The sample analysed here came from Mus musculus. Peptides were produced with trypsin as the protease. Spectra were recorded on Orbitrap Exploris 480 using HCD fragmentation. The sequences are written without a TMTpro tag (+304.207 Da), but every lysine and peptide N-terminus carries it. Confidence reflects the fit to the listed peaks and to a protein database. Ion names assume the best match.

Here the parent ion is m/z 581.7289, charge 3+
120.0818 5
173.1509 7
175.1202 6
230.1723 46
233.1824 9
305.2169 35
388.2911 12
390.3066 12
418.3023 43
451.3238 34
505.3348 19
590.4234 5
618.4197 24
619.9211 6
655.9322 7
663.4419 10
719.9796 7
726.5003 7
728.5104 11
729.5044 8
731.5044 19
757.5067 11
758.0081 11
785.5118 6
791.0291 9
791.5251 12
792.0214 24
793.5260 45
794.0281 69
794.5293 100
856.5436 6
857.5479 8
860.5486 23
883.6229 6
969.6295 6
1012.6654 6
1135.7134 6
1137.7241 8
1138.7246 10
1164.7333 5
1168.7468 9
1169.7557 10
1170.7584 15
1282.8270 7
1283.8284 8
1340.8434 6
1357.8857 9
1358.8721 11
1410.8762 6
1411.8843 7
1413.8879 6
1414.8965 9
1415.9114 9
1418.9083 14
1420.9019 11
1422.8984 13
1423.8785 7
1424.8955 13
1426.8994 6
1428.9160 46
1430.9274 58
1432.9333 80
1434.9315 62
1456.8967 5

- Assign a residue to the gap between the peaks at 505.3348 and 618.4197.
  Delta = 113.0849; match: leucine or isoleucine (L/I) (residue mass 113.0841).

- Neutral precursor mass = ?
  Result 1742.165 Da; calc: (m/z − 1.00728) × 3.

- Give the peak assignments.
  * 451.3238 = y1+ +K
* 883.6229 = y2+ +K
* 1012.6654 = y3+ +E
* 619.9211 = y5++ +LL
* 663.4419 = y6++ +S
* 418.3023 = b1+ +L
* 505.3348 = b2+ +S
* 618.4197 = b3+ +L
* 731.5044 = b4+ +L
* 860.5486 = b5+ +E
* 390.3066 = a1+
* 590.4234 = a3+
* 305.2169 = cleaved tag

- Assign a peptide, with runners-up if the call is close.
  {"LSLLEKK": 0.99}

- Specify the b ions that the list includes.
  b1, b2, b3, b4 and b5.